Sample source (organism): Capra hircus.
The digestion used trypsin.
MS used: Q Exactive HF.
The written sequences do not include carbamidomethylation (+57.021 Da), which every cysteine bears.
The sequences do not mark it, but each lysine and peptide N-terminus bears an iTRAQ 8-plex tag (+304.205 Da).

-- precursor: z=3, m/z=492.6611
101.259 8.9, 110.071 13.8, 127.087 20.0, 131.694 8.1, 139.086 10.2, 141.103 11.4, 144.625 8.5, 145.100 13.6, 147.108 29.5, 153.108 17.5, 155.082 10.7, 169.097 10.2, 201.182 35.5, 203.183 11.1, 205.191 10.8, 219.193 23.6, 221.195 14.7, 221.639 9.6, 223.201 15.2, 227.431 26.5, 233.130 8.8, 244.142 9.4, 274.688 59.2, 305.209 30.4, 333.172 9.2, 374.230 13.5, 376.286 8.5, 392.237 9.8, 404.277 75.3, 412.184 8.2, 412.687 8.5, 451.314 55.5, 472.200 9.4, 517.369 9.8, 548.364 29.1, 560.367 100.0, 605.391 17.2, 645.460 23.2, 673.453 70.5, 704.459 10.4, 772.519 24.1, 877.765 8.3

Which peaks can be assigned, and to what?
451.31: y1
548.36: y2
274.69: y2^2
605.39: y3
704.46: y4
404.28: b1
560.37: b3
673.45: b4
772.52: b5
376.29: a1
645.46: a4
127.09: internal GP-CO
155.08: internal GP
305.21: cleaved tag

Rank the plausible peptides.
VVGLVVGPK
Confidence: confident, 99%